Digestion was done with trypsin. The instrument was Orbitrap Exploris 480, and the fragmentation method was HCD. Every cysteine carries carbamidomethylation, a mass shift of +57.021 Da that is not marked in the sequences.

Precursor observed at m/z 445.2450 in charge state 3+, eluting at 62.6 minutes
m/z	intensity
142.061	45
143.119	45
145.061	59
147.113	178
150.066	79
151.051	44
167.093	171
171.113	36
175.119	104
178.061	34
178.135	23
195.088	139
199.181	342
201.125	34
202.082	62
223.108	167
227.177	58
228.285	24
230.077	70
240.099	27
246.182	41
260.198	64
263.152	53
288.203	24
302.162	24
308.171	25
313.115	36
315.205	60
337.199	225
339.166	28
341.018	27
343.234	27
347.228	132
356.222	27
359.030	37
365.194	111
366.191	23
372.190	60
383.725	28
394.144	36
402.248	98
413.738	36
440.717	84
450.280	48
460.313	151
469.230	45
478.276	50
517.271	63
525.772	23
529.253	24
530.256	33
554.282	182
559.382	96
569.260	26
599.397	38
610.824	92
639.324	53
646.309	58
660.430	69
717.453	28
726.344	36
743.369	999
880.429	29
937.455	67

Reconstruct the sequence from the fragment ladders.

In neutral form, the 3+ precursor at m/z 445.2450 has a mass of 1332.713 Da.

From a start of water plus a proton (19.018), the y ions read from the C-terminal end:
y1 175.119: +156.101 = R
y2 288.203: +113.084 = L/I
y3 402.248: +114.045 = N
y4 517.271: +115.023 = D
y5 646.309: +129.038 = E
y6 743.369: +97.060 = P
y7 880.429: +137.060 = H
y8 937.455: +57.026 = G
From: last y ion; to: whole peptide (MH+); difference: 396.27 = a gap, not read here

That gives <gap 396.27>GHPEDNLR; these steps do not settle the rest. Each L may be isoleucine.

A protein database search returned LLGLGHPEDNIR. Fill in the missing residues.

396.27: LLGL, 396.274 by calculation
Its calculated mass is 1332.715 Da, and the precursor gives 1332.713.

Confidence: 99%
Peak identities:
m/z 743.369: y6
m/z 199.181: a2
m/z 554.282: y10++
m/z 167.093: internal-GH-CO
m/z 195.088: internal-GH
m/z 365.194: internal-GLGH
m/z 175.119: y1
m/z 402.248: y3
m/z 610.824: y11++
m/z 440.717: y7++
m/z 230.077: internal-DN
m/z 937.455: y8
m/z 517.271: y4
m/z 202.082: internal-DN-CO
m/z 372.190: y6++
m/z 646.309: y5
m/z 227.177: b2
m/z 143.119: internal-LG-CO
m/z 469.230: y8++
m/z 171.113: internal-LG
m/z 726.344: y6-NH3
m/z 880.429: y7
m/z 569.260: internal-PEDNI
m/z 308.171: internal-LGH
m/z 288.203: y2
m/z 525.772: y9++